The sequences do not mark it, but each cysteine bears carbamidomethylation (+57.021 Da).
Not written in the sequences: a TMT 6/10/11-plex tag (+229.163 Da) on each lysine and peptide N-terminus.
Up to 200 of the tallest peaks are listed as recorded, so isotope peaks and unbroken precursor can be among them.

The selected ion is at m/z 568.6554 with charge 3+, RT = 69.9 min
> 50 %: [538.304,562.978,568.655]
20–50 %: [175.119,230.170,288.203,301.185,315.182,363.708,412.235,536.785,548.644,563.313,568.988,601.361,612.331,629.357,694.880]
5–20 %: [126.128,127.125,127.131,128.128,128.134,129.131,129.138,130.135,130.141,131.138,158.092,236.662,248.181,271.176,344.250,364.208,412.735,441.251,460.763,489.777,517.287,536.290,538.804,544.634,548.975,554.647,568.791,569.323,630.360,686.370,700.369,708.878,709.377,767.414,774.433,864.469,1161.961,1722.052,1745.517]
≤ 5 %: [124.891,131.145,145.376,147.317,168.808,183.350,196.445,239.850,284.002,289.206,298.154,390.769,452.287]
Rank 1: RNEPPPPRNELR (99%)
PTMs: only the fixed ones | Monoisotopic mass: 1702.9430 Da | Explained intensity: 77% | Bonds covered: 6 of 11 | From protein: SAFB-like transcription modulator (SLTM, Q9NWH9) | Location: 828-839 | Measured neutral mass: 1702.944 Da | Stretches of unproven order: R1-E3, P7-E10
Peak annotations: 126.128: tag reporter, 127.125: tag reporter, 127.131: tag reporter, 128.128: tag reporter, 128.134: tag reporter, 129.131: tag reporter, 129.138: tag reporter, 130.135: tag reporter, 130.141: tag reporter, 131.138: tag reporter, 131.145: tag reporter, 158.092: y_1-NH3, 175.119: y_1, 230.170: whole tag, 271.176: y_2-NH3, 288.203: y_2, 289.206: y_2 13C, 315.182: b_3(2+), 363.708: b_4(2+), 364.208: b_4(2+) 13C, 412.235: b_5(2+), 412.735: b_5(2+) 13C, 441.251: y_7(2+), 460.763: b_6(2+), 489.777: y_8(2+), 538.304: y_9(2+), 538.804: y_9(2+) 13C, 562.978: precursor-NH3(3+), 563.313: precursor-NH3(3+) 13C, 568.655: precursor(3+), 568.988: precursor(3+) 13C, 569.323: precursor(3+) 13C2, 601.361: a_3, 612.331: b_3-NH3, 629.357: b_3, 630.360: b_3 13C, 700.369: b_10-NH3(2+), 708.878: b_10(2+), 709.377: b_10(2+) 13C, 767.414: y_6-NH3, 864.469: y_7-NH3

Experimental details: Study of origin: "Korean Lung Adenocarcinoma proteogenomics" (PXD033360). Source species: Homo sapiens. Conditions of this sample: material: lung tissue; clinical group: never-smoker lung adenocarcinoma without EGFR or ALK alteration; extract: tryptic peptides, high-pH reversed-phase fraction, global proteome; fraction: 13. The protease used was trypsin. MS instrument: Q Exactive | fragmentation: HCD.